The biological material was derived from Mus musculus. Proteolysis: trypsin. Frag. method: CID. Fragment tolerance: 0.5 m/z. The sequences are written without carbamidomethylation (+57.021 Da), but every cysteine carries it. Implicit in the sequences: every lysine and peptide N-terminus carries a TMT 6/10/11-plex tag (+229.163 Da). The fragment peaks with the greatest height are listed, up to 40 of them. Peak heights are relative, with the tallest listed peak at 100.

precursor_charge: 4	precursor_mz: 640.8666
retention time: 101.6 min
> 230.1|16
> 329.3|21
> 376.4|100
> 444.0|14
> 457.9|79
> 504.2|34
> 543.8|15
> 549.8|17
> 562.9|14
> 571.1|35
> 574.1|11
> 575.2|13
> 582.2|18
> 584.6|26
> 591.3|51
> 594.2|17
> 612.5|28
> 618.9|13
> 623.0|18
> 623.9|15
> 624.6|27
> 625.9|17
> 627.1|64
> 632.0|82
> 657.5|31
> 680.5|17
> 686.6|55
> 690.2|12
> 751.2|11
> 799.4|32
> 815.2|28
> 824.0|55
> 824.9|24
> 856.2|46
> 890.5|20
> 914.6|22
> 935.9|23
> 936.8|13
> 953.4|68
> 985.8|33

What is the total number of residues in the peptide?
Length: 18 residues.

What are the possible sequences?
{"HSLALYPLVTCLLCVSQK": "99%"}

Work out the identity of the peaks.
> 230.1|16 unassigned
> 329.3|21 unassigned
> 376.4|100 y1 or b5++
> 444.0|14 unassigned
> 457.9|79 b6++
> 504.2|34 y2
> 543.8|15 unassigned
> 549.8|17 unassigned
> 562.9|14 b8++
> 571.1|35 unassigned
> 574.1|11 unassigned
> 575.2|13 unassigned
> 582.2|18 unassigned
> 584.6|26 unassigned
> 591.3|51 y3
> 594.2|17 unassigned
> 612.5|28 b9++
> 618.9|13 y8++
> 623.0|18 unassigned
> 623.9|15 unassigned
> 624.6|27 unassigned
> 625.9|17 unassigned
> 627.1|64 unassigned
> 632.0|82 unassigned
> 657.5|31 unassigned
> 680.5|17 unassigned
> 686.6|55 unassigned
> 690.2|12 y4
> 751.2|11 unassigned
> 799.4|32 b12++
> 815.2|28 unassigned
> 824.0|55 y12++
> 824.9|24 unassigned
> 856.2|46 b13++
> 890.5|20 unassigned
> 914.6|22 b6
> 935.9|23 b14++
> 936.8|13 unassigned
> 953.4|68 unassigned
> 985.8|33 b15++

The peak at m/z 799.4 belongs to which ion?
m/z 799.4 = b12++; the first 12 residues (HSLALYPLVTCL), charge 2+.

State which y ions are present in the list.
y2, y3, y4, y8 and y12.